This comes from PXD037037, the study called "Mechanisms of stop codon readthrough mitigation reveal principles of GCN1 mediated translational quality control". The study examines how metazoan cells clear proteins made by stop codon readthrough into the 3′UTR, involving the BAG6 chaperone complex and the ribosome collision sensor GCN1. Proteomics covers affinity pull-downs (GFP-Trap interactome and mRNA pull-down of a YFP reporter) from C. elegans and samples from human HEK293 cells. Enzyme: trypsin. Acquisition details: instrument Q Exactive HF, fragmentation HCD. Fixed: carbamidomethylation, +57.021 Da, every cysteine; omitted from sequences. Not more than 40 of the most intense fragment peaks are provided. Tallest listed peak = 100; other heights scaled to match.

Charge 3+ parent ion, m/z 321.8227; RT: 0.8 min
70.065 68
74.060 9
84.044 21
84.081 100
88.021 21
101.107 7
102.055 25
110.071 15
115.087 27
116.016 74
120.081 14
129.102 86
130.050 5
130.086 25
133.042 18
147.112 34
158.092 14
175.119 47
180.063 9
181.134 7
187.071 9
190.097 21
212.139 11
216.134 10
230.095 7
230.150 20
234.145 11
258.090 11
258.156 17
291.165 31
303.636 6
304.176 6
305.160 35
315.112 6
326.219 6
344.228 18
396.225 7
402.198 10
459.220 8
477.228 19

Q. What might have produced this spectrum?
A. KTPCGEGSK (confidence 99%)

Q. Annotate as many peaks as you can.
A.
- 70.065: immonium P
- 74.060: y1^2
- 84.044: immonium E-18
- 84.081: immonium K-17
- 101.107: a1
- 102.055: immonium E
- 129.102: y1-18
- 130.086: y1-17
- 133.042: immonium C(cam)
- 147.112: y1
- 212.139: b2-18
- 216.134: y2-18
- 230.150: b2
- 234.145: y2
- 291.165: y3
- 315.112: int(PCG)
- 402.198: y4-18
- 459.220: y5-18
- 477.228: y5

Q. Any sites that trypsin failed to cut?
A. 1; cleavage was missed after K1.

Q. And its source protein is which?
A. Small ribosomal subunit protein uS10 (RPS20, P60866, Homo sapiens), residues 67 to 75; number of other genes with the same peptide: 1.

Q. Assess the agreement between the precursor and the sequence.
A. Calc. m/z 321.8237, error -3.0 ppm.

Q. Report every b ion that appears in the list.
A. b2.